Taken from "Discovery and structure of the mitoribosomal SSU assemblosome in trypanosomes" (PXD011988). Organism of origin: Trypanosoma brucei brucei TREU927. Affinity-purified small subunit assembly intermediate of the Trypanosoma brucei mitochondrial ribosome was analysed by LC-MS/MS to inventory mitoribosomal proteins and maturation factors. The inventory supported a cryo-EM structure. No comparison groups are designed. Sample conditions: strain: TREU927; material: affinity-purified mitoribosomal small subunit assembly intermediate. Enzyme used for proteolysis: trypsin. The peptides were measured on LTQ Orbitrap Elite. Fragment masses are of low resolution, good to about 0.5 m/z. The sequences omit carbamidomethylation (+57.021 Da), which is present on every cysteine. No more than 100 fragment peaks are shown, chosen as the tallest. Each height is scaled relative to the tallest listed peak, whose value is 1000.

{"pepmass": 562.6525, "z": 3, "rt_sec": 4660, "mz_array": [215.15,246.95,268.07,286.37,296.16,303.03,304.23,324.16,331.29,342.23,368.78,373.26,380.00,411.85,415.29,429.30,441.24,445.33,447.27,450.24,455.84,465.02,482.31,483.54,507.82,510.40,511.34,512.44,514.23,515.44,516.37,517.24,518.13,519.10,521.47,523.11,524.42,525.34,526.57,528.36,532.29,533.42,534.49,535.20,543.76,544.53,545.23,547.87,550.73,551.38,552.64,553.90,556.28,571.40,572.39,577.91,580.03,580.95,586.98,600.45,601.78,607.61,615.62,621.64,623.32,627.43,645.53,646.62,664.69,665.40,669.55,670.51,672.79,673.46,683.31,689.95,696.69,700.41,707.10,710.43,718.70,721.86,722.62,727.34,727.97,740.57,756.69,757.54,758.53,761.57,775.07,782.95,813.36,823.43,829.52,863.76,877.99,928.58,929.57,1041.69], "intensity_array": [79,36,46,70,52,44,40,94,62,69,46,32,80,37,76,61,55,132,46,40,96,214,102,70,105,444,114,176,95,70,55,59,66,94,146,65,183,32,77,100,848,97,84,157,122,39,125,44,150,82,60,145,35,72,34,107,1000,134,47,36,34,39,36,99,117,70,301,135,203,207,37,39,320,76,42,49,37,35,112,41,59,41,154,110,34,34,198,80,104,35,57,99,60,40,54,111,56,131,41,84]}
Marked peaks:
y3	331.29
y4	445.33
y5	532.29
y6	645.53
y7	758.53
y11^2	580.03
y12^2	672.79
y13^2	722.62
b3	342.23
b4	528.36
b7	829.52
b8	928.58
b8^2	465.02
b9	1041.69
b9^2	521.47
b10^2	577.91
b11^2	621.64
b13^2	707.10
b14^2	756.69
y6-18	627.43
b3-18	324.16
b4-18	510.40
b8-18^2	455.84
b9-18^2	512.44
b4-18 M+1	511.34
y5 M+1	533.42
y6 M+1	646.62
b8 M+1	929.57
Sequence: EIVWPGFVLISNGVR - secure
PTMs: none | Calculated monoisotopic mass: 1684.9301 Da | Precursor mass error: +3.3 ppm | Taxon: Trypanosoma brucei